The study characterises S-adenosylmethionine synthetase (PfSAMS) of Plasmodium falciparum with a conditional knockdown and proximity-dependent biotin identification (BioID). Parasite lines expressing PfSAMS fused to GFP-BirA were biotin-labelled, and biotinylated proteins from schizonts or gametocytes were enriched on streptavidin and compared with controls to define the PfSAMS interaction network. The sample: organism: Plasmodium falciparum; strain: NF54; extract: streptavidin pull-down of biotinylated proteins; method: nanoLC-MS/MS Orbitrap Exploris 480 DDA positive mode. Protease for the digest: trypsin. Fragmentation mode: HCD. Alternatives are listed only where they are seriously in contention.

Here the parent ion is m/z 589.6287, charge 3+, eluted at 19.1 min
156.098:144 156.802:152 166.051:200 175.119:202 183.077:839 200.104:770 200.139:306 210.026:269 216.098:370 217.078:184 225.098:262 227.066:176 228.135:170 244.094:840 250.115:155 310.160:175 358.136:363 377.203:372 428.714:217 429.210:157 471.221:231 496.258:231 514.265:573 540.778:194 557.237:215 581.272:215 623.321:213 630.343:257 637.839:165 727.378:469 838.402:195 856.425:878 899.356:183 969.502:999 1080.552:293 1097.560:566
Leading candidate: AQNENIQIENVHTEK [99%]
PTMs: none
Calculated mass: 1765.8595 Da
Precursor mass error: +2.7 ppm
Explained intensity: 75%
Bonds covered: 8 of 14
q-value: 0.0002
Observed mass: 1765.864 Da
Labelled peaks:
183.077 → b2-NH3
200.104 → b2
200.139 → int(NI-CO)
216.098 → int(NE-CO)
228.135 → int(NI)
244.094 → int(NE)
358.136 → int(NEN)
377.203 → y3
428.714 → y7²⁺
471.221 → int(NENI)
496.258 → y4-H2O
514.265 → y4
540.778 → y9-NH3²⁺
557.237 → b5
727.378 → y6
838.402 → y7-H2O
856.425 → y7
969.502 → y8
1080.552 → y9-NH3
1097.560 → y9